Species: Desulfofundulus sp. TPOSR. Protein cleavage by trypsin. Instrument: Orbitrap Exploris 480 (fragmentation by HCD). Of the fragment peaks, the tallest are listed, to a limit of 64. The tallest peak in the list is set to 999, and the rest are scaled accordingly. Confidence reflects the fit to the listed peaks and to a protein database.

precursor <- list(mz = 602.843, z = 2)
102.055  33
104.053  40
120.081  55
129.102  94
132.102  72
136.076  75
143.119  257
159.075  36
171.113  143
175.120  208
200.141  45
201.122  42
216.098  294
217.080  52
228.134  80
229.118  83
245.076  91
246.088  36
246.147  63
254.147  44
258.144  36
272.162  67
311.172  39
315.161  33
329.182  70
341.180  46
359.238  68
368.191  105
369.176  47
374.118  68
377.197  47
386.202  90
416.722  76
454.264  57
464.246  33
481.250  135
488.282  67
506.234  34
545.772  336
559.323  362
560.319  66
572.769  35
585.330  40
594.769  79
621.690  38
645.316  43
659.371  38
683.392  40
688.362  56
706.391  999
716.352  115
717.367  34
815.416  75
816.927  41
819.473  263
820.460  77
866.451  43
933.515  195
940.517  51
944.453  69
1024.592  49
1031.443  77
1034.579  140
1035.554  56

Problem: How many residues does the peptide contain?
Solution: Its length is 11 residues.

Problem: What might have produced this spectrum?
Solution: GLTNIFAELAR, almost certain

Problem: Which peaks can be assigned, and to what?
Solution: 175.120 y1 +R; 359.238 y3 +LA; 488.282 y4 +E; 559.323 y5 +A; 706.391 y6 +F; 819.473 y7 +I; 933.515 y8 +N; 1034.579 y9 +T; 171.113 b2 +GL; 272.162 b3 +T; 386.202 b4 +N; 254.147 b3-H2O; 368.191 b4-H2O; 369.176 b4-NH3; 143.119 a2; 200.141 internal NI-CO; 216.098 internal TN; 228.134 internal NI; 311.172 internal LTN-H2O; 329.182 internal LTN; 102.055 immonium E; 120.081 immonium F

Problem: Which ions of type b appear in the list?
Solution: b2, b3 and b4.

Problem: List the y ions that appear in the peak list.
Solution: y1, y3, y4, y5, y6, y7, y8 and y9.

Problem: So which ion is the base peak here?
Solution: It is y6 at m/z 706.391: the last 6 residues (FAELAR), charge 1+.

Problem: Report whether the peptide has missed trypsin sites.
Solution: The peptide contains none.